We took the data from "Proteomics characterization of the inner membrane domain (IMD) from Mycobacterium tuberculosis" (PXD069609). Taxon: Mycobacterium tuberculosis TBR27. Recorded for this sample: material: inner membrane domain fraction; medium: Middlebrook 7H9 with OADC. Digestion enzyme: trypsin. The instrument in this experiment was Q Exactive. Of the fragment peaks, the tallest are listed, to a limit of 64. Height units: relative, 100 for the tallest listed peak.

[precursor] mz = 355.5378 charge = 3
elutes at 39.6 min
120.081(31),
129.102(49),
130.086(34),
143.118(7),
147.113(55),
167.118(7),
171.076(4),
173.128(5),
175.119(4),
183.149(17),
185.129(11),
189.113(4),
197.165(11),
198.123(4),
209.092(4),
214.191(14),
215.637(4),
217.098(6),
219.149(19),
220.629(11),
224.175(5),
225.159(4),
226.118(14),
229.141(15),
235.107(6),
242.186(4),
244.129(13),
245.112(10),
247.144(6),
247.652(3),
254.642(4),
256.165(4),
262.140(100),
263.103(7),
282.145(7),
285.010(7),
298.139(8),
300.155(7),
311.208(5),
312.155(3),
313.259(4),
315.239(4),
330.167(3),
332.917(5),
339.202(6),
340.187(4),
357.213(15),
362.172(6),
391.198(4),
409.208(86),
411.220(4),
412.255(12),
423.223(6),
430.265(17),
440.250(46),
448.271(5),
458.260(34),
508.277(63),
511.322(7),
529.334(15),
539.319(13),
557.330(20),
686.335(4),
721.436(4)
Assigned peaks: 147.113 = y1 +K, 262.140 = y2 +D, 409.208 = y3 +F, 508.277 = y4 +V, 254.642 = y4²⁺, 242.186 = b2 +KI, 357.213 = b3 +D, 458.260 = b4 +T, 557.330 = b5 +V, 129.102 = y1-H2O, 130.086 = y1-NH3, 244.129 = y2-H2O, 245.112 = y2-NH3, 391.198 = y3-H2O, 224.175 = b2-H2O, 225.159 = b2-NH3, 339.202 = b3-H2O, 340.187 = b3-NH3, 440.250 = b4-H2O, 220.629 = b4-H2O²⁺, 539.319 = b5-H2O, 214.191 = a2, 430.265 = a4, 529.334 = a5, 219.149 = internal-VF-CO, 235.107 = internal-FD-CO, 247.144 = internal-VF, 263.103 = internal-FD, 312.155 = internal-IDT-H2O, 330.167 = internal-IDT, 362.172 = internal-VFD, 120.081 = imm. F
Candidate: KIDTVVFDK (prob. 99%)
Elemental formula: C49H81N11O15
Error: +0.2 ppm
Intensity explained: 77%
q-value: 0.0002
Protein match: Probable copper-exporting P-type ATPase V (ctpV, P9WPS3)
Location: 453-461
Order taken from the database: K1-I2